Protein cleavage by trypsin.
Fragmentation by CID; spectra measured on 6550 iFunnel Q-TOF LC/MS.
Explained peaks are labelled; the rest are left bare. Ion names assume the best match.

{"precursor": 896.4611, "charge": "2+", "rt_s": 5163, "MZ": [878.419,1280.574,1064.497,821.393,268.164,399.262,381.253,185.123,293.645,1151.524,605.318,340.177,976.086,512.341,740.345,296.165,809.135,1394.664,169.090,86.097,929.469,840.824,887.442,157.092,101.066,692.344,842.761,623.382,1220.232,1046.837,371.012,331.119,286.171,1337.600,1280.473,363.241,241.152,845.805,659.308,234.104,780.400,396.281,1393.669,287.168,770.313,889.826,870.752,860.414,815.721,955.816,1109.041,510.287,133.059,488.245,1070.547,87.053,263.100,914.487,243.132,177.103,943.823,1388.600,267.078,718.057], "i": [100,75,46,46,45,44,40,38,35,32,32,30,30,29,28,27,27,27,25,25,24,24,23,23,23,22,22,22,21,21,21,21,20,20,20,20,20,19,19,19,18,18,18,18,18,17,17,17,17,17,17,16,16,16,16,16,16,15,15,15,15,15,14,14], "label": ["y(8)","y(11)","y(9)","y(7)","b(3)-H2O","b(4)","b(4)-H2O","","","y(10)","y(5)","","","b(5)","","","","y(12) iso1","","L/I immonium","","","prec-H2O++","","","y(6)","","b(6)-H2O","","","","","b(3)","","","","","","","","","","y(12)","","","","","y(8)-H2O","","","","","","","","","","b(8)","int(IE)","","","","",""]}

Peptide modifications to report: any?
No modification to report.

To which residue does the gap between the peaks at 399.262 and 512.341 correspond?
Difference 113.079, in line with leucine or isoleucine (L/I) (residue mass 113.084).

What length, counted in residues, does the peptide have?
Its length is 16 residues.

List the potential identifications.
ALTLIESWGESTSELR (confidence 99%)

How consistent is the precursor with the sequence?
theoretical_mz=896.4598; error=+1.5 ppm.

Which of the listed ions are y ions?
y5, y6, y7, y8, y9, y10, y11 and y12.

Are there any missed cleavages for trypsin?
Zero missed sites.